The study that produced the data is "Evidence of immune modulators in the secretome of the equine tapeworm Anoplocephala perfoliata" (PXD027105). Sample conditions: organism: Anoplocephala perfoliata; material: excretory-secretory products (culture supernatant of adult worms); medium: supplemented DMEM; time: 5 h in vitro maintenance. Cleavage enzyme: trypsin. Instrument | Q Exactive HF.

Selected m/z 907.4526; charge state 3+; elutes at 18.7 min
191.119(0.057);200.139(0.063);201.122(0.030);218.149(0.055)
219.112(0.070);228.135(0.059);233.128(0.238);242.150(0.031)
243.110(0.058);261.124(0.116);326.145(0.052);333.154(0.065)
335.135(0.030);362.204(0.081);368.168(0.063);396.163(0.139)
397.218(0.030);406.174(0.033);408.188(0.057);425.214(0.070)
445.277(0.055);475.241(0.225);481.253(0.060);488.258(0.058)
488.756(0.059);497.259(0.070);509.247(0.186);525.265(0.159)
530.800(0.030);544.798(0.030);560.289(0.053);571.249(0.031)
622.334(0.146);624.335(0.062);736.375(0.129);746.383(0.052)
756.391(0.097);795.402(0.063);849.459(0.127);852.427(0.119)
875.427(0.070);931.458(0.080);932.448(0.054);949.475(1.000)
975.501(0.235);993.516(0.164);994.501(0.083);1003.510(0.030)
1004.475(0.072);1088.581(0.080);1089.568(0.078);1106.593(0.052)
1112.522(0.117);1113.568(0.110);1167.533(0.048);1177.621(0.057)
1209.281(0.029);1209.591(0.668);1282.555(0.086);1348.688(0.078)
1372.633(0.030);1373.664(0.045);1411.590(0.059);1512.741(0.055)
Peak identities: 200.139 -> IN-CO internal, 201.122 -> SI internal, 228.135 -> IN internal, 233.128 -> YP-CO internal, 242.150 -> IAG internal, 243.110 -> AGN internal, 261.124 -> YP internal, 326.145 -> PGGN internal, 335.135 -> GNY internal, 362.204 -> y(4), 368.168 -> a(4), 396.163 -> b(4), 406.174 -> AGNY internal, 425.214 -> PGGNV internal, 475.241 -> y(10)(2+), 481.253 -> a(5), 488.258 -> b(10)-H2O(2+), 488.756 -> b(10)-H2O(2+) 13C, 497.259 -> b(10)(2+), 509.247 -> b(5), 525.265 -> y(5), 544.798 -> b(11)-H2O(2+), 622.334 -> b(6), 624.335 -> y(6), 736.375 -> b(7), 756.391 -> b(15)(2+), 795.402 -> y(8), 849.459 -> b(8), 852.427 -> y(9), 931.458 -> y(10)-H2O, 932.448 -> y(10)-NH3, 949.475 -> y(10), 975.501 -> b(10)-H2O, 993.516 -> b(10), 1088.581 -> b(11)-H2O, 1089.568 -> b(11)-NH3, 1106.593 -> b(11), 1177.621 -> b(12), 1209.591 -> y(12), 1348.688 -> b(14)
Leading candidate: NSGHIINLGSIAGNYPYPGGNVYGGTK - high, 99%
Formula: C121H182N34O38; Calculated mass: 2719.3354 Da; Precursor error: +0.2 ppm; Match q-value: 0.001; Neutral mass: 2719.336 Da; Order not fixed by the main ion series: N1-H4, G9-S10, G13-N14, P16-Y17, G20-N21, G24-K27